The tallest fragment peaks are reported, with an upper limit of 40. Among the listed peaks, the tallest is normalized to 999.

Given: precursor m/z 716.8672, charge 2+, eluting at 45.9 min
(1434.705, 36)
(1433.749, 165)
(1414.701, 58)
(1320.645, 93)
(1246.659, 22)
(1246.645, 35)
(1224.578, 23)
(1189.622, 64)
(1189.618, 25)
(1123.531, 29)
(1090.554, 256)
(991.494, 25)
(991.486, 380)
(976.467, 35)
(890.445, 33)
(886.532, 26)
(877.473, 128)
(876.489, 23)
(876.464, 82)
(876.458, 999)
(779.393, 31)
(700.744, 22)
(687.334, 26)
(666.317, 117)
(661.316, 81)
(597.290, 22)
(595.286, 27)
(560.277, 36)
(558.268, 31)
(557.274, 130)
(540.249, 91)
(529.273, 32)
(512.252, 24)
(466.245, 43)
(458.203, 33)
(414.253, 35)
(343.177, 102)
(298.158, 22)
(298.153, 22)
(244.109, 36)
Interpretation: WGVVDPLAEQYR
Confidence in the match: 0.99
Mods: none
Monoisotopic mass: 1431.7147 Da
Backbone bonds with an ion: 8 of 11
Neutral mass: 1431.720 Da
Marked peaks: 244.109 (b2+), 343.177 (b3+), 466.245 (y3+), 557.274 (b5+), 595.286 (y4+), 666.317 (y5+), 876.458 (y7+), 991.486 (y8+), 1090.554 (y9+), 1189.622 (y10+), 1246.645 (y11+)

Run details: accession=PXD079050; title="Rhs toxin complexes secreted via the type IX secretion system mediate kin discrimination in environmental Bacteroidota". Sample from Chryseobacterium nematophagum. The sample: material: culture supernatant (secreted proteins); genotype: wild type; time: overnight culture; extract: TCA precipitation. Proteins were digested with trypsin. Measurements were performed with timsTOF HT as the instrument.